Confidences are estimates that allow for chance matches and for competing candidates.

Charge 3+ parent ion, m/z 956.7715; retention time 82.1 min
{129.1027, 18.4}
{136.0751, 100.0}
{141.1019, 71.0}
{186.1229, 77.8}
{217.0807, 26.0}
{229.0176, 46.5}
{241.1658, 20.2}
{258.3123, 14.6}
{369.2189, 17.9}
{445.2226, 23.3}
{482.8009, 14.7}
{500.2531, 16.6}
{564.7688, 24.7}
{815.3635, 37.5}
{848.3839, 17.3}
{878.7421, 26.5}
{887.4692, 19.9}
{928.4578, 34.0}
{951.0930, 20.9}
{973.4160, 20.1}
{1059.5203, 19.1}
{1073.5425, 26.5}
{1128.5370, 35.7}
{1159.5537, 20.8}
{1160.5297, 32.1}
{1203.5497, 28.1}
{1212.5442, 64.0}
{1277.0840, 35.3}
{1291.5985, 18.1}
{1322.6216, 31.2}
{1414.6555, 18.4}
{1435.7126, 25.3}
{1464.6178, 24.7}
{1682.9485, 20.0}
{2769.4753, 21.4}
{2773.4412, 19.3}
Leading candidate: [Carbamidomethyl]-KMGAPESGLAEYLFDKHTLGDSDNES
Confidence: 20%
Alternatives: K[Carbamidomethyl]MGAPESGLAEYLFDKHTLGDSDNES, 15%
Positional isomers that this scan does not fully resolve.
Annotation (top candidate): {"imm. Y": 136.0751, "b1": 186.1229, "y22^2": 1212.5442, "b8": 815.3635, "b11": 1128.5370, "b9": 928.4578, "y22-H2O^2": 1203.5497, "b19^2": 1073.5425, "y2-H2O": 217.0807, "b11^2": 564.7688, "y13": 1464.6178, "b4": 445.2226, "parent-NH3^3": 951.0930, "b21^2": 1159.5537, "b12": 1291.5985, "b10^2": 500.2531}

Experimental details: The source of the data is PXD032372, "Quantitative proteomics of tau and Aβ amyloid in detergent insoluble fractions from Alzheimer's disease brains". This sample is of Homo sapiens origin. The sample: material: frontal cortex; clinical group: Alzheimer's disease. Digestion protease: trypsin. Instrument: Orbitrap Eclipse; fragmentation: HCD.